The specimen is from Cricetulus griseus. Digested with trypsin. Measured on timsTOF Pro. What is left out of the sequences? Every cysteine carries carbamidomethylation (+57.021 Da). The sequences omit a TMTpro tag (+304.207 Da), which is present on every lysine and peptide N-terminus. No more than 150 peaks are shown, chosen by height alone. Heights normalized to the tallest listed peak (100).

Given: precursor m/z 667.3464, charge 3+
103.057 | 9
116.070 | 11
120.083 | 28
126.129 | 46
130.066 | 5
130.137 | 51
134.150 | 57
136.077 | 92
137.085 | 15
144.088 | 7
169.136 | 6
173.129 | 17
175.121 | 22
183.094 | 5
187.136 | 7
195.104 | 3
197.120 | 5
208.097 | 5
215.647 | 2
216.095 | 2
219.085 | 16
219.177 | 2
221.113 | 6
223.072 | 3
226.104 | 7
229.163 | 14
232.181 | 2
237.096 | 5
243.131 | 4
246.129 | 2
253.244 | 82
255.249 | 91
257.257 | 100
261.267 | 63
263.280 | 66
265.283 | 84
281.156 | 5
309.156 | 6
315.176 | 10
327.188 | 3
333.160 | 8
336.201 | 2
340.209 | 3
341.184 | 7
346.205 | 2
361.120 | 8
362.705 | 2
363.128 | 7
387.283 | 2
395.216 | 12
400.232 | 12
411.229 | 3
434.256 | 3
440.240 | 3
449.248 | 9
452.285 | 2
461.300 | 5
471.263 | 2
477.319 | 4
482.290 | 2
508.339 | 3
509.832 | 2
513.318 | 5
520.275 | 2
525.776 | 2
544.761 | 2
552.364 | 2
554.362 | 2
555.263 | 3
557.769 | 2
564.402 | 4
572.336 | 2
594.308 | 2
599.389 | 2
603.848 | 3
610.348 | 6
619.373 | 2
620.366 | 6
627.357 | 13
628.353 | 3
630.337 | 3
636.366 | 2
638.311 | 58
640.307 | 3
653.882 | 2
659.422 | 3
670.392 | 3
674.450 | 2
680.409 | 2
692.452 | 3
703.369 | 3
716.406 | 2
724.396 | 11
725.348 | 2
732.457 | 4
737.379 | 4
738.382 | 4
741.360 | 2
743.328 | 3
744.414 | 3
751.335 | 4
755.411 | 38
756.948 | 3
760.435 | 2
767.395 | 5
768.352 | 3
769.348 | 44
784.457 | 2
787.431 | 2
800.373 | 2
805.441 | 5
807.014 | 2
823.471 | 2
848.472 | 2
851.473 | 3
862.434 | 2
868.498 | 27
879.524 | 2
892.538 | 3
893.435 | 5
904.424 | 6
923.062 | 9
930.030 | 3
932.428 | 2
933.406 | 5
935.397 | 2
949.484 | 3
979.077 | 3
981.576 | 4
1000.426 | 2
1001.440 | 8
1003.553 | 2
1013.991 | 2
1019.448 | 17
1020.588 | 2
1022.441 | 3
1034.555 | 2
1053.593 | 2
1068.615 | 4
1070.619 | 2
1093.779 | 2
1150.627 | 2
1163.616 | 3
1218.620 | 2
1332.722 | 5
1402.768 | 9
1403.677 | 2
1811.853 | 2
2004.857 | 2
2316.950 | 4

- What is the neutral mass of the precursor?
  The value is 1999.017 Da, the product of (m/z − 1.00728) and 3.

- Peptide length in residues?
  It has 14 residues.

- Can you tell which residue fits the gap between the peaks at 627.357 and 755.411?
  The gap is 128.054, which matches glutamine (Q), residue mass 128.059.

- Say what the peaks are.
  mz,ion
175.12,y1
400.23,y3
513.32,y4
627.36,y5
755.41,y6
868.50,y7
981.58,y8
1068.62,y9
638.31,b3
769.35,b4
932.43,b5
1019.45,b6
851.47,y7-NH3
751.34,b4-H2O
1001.44,b6-H2O
741.36,a4
904.42,a5
136.08,Imm-Y
126.13,reporter ion
130.14,reporter ion
134.15,reporter ion

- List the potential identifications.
  MSDMYSILQNIPQR (confidence 0.99)

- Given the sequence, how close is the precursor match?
  The error is -0.9 ppm relative to the theoretical m/z of 667.3470.

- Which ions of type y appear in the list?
  y1, y3, y4, y5, y6, y7, y8 and y9.

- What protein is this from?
  Exostosin-2 (Ext2, A0A9J7H1L8), residues 370 to 383 (other genes whose proteins hold it: 1).